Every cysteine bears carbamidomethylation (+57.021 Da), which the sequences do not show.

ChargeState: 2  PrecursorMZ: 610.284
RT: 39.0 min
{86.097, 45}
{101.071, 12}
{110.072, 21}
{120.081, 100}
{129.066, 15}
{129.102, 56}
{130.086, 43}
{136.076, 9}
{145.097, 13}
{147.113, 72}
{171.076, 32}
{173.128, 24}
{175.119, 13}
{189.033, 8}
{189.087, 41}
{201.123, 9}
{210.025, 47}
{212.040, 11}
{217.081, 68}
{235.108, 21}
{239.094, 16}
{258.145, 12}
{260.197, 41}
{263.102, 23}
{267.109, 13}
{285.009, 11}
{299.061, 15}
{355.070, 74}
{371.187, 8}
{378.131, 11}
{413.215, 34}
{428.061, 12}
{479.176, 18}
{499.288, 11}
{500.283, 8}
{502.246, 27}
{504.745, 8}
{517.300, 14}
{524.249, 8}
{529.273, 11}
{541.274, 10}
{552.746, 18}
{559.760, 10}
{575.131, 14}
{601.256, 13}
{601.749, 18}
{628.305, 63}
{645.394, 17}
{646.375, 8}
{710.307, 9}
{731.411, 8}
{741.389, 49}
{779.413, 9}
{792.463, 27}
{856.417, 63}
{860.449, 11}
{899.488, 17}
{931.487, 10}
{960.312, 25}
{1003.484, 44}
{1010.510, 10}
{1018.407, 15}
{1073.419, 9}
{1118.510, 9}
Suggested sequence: TDFDLSQHEK 0.99
Elemental formula: C52H78N14O20
Monoisotopic mass: 1218.5517 Da
Bond coverage: 8 of 9
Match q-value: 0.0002
Protein: Glycine--tRNA ligase (glyS, D8DZA3)
Species: Segatella baroniae
Observed mass: 1218.553 Da
What each peak is: 147.113 is y1 | 413.215 is y3 | 541.274 is y4 | 628.305 is y5 | 741.389 is y6 | 856.417 is y7 | 1003.484 is y8 | 502.246 is y8 2+ | 1118.510 is y9 | 559.760 is y9 2+ | 217.081 is b2 | 479.176 is b4 | 129.102 is y1-H2O | 130.086 is y1-NH3 | 258.145 is y2-H2O | 524.249 is y4-NH3 | 189.087 is a2 | 173.128 is int. LS-CO | 201.123 is int. LS | 235.108 is int. DF-CO | 263.102 is int. DF | 267.109 is int. HE | 378.131 is int. DFD | 86.097 is immonium L/I | 101.071 is immonium Q | 110.072 is immonium H | 120.081 is immonium F

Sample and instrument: The sample comes from Segatella baroniae B14. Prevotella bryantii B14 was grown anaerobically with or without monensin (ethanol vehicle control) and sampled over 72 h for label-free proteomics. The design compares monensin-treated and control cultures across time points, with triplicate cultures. For digestion, trypsin was used. Fragmentation was carried out by HCD, with Q Exactive HF as the instrument.